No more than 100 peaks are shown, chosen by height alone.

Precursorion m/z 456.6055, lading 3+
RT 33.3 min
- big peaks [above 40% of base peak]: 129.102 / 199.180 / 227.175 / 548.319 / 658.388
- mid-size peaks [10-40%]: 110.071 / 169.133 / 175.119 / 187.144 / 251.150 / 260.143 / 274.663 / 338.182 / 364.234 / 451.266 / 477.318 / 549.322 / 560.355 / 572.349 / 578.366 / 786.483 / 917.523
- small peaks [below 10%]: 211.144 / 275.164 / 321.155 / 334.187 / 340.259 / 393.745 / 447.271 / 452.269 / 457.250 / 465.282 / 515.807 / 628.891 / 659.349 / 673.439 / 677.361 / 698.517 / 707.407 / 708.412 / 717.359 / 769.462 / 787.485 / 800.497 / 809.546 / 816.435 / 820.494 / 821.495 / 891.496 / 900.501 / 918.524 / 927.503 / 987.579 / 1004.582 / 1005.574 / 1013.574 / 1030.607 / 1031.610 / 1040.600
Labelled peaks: H immonium = 110.071 | y1 = 175.119 | a2 = 199.180 | PL internal = 211.144 | b2 = 227.175 | IH internal = 251.150 | y4²⁺ = 274.663 | y4²⁺ M+1 = 275.164 | y2-NH3 = 321.155 | y2 = 338.182 | b3 = 364.234 | y3 = 451.266 | y3 M+1 = 452.269 | IHIT internal = 465.282 | b4 = 477.318 | y4 = 548.319 | y4 M+1 = 549.322 | b5-H2O = 560.355 | b5 = 578.366 | y5-H2O = 659.349 | b6-H2O = 673.439 | y5 = 677.361 | b7 = 820.494 | b7 M+1 = 821.495 | y7 = 891.496 | y8 = 1004.582
Candidate: LIHITIEPLYR, 99%
Mods: none
Molecular formula: C65H106N16O16
Theoretical neutral mass: 1366.7973 Da
Explained intensity: 58%
Bonds covered: 9 of 10
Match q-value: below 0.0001
Measured neutral mass: 1366.795 Da
Order not shown by the fragments: none

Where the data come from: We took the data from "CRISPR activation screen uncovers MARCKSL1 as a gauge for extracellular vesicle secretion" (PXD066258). Species sampled: Homo sapiens. Proteolysis was carried out with trypsin. Fragmentation was done with HCD.